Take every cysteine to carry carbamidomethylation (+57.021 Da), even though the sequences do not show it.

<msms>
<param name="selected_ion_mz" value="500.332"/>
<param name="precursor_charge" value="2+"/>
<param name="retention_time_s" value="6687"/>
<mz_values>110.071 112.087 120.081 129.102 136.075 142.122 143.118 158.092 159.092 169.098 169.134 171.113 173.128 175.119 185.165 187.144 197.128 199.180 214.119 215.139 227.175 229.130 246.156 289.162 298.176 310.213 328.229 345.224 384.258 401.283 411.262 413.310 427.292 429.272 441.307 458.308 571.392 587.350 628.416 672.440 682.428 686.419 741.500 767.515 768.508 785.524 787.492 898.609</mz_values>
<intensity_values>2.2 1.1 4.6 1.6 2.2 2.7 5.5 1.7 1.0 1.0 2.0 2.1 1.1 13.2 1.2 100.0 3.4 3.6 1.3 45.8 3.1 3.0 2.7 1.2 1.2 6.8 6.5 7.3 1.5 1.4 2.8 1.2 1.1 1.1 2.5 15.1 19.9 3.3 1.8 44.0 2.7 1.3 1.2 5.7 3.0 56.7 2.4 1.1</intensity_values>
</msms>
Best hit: TLLTLIVAR [99%]
Elemental formula: C46H86N12O12; Theoretical neutral mass: 998.6488 Da; Bonds covered: 8 of 8; Protein match: Dihydrofolate reductase (folA, Q1LK80); Protein positions: 2-10; Organism: Cupriavidus metallidurans; Precursor neutral mass: 998.649 Da; Order not shown by the fragments: none
Peak identities: 112.087 = imm. R-NH3 | 143.118 = int(VA-CO) | 158.092 = y1-NH3 | 171.113 = int(VA) | 175.119 = y1 | 187.144 = a2 | 197.128 = b2-H2O | 199.180 = int(LL-CO) | 215.139 = b2 | 227.175 = int(LL) | 229.130 = y2-NH3 | 246.156 = y2 | 310.213 = b3-H2O | 345.224 = y3 | 384.258 = y7-H2O++ | 411.262 = b4-H2O | 427.292 = int(TLIV) | 429.272 = b4 | 441.307 = int(LLTL) | 458.308 = y4 | 571.392 = y5 | 672.440 = y6 | 767.515 = y7-H2O | 785.524 = y7 | 898.609 = y8

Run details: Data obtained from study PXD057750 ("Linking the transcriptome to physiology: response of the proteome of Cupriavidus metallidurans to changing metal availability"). The sample was sourced from Cupriavidus metallidurans CH34. Digestion enzyme: trypsin. Acquisition: HCD on Orbitrap Exploris 480.